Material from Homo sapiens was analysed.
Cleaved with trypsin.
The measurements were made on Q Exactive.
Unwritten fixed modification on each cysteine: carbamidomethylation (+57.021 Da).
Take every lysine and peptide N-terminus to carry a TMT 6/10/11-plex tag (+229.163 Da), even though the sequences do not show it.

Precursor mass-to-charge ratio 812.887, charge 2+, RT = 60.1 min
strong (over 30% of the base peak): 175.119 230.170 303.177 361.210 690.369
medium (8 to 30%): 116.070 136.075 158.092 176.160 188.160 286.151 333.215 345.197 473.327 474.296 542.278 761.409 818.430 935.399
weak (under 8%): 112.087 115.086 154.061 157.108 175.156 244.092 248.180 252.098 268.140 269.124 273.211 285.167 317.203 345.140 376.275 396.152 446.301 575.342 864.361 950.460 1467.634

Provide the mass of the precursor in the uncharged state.
In daltons, 1623.759, from (m/z − 1.00728) × 2.

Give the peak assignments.
175.12: y(1) | 303.18: y(2) | 864.36: y(7) | 935.40: y(8) | 361.21: b(1) | 474.30: b(2) | 575.34: b(3) | 690.37: b(4) | 761.41: b(5) | 818.43: b(6) | 157.11: y(1)-H2O | 158.09: y(1)-NH3 | 285.17: y(2)-H2O | 286.15: y(2)-NH3 | 333.22: a(1) | 446.30: a(2) | 244.09: internal QD | 345.14: internal TQD | 112.09: immonium R-NH3 | 230.17: whole tag

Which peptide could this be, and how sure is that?
MLTDAGCTQDQR
Certainty: 0.99

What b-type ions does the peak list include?
b1, b2, b3, b4, b5 and b6.